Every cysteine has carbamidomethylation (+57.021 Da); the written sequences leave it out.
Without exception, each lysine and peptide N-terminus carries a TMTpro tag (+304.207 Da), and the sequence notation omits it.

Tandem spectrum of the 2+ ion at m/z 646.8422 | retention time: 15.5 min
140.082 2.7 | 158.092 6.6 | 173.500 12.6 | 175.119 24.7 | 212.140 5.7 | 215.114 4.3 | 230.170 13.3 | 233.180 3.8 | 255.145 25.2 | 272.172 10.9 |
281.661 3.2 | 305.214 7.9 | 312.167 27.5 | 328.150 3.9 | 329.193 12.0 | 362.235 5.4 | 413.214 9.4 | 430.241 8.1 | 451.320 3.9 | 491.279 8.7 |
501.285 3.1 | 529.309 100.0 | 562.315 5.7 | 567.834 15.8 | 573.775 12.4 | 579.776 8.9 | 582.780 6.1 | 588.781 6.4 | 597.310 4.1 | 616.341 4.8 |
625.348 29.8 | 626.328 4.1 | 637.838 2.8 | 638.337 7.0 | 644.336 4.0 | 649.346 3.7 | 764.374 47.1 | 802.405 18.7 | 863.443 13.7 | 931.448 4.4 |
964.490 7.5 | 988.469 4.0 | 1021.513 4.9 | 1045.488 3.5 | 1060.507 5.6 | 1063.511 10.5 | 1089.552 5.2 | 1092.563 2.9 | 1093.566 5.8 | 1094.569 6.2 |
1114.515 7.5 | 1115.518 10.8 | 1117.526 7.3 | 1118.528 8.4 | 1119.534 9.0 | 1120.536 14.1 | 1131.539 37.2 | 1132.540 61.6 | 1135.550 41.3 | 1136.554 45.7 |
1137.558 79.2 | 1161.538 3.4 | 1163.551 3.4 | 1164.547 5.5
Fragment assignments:
175.12 y1+
272.17 y2+
329.19 y3+
430.24 y4+
529.31 y5+
644.34 y6+
802.41 y8+
931.45 y9+
362.24 b1+
491.28 b2+
562.32 b3+
649.35 b4+
764.37 b5+
863.44 b6+
964.49 b7+
1021.51 b8+
158.09 y1-NH3+
255.15 y2-NH3+
312.17 y3-NH3+
413.21 y4-NH3+
626.33 y6-H2O+
637.84 precursor-H2O++
305.21 whole tag
Match: GEASDVTGPR (confidence 99%)
Mods: only the fixed ones; Molecular formula: C47[13C]7H90N14[15N]2O20; Monoisotopic mass: 1291.6693 Da; Error: +0.4 ppm; Share of listed intensity explained: 41%; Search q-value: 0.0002; Order not fixed by the main ion series: none

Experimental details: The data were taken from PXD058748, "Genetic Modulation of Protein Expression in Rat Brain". The analysed material came from Rattus norvegicus. Sample details: material: whole brain. The protein sample was treated with trypsin for digestion. Setup: Orbitrap Fusion, HCD.